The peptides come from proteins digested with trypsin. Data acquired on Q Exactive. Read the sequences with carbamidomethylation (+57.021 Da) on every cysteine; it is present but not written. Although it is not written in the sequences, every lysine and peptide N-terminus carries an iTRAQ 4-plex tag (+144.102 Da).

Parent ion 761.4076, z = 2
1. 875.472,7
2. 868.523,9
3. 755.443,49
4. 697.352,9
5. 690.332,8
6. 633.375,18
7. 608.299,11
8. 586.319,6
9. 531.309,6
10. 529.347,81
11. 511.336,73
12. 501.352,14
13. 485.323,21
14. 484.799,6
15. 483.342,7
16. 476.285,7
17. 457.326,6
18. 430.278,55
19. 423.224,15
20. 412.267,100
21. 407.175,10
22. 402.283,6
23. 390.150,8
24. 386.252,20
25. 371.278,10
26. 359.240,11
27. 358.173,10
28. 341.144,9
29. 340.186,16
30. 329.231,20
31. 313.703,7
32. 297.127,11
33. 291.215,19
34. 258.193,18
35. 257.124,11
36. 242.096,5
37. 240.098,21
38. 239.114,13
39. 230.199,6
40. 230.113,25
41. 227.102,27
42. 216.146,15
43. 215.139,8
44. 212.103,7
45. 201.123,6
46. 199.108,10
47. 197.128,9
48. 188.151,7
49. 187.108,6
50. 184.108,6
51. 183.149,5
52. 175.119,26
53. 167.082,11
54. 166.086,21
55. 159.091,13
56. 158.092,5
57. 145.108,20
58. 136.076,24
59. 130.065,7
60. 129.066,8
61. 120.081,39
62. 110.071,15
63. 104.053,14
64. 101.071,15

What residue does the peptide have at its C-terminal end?
Phenylalanine (F).

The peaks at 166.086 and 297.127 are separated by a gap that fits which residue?
Spacing 131.041 -> methionine (M), residue mass 131.040.

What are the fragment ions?
y(1) 166.09
y(2) 297.13
b(1) 216.15
b(2) 329.23
b(3) 430.28
b(4) 529.35
b(6) 755.44
b(7) 868.52
y(3)-H2O 407.18
b(3)-H2O 412.27
b(4)-H2O 511.34
a(1) 188.15
a(3) 402.28
a(4) 501.35
VP internal 197.13
PE-CO internal 199.11
TV internal 201.12
TQ-H2O internal 212.10
LT internal 215.14
PE internal 227.10
TQ internal 230.11
QQ internal 257.12
PEL internal 340.19
TQQ internal 358.17
PELTQQ internal 697.35
Q immonium 101.07
M immonium 104.05
F immonium 120.08
cleaved tag 145.11

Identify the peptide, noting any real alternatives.
ALTVPELTQQMF - 99%

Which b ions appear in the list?
b1, b2, b3, b4, b6 and b7.

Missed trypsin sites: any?
The peptide contains none.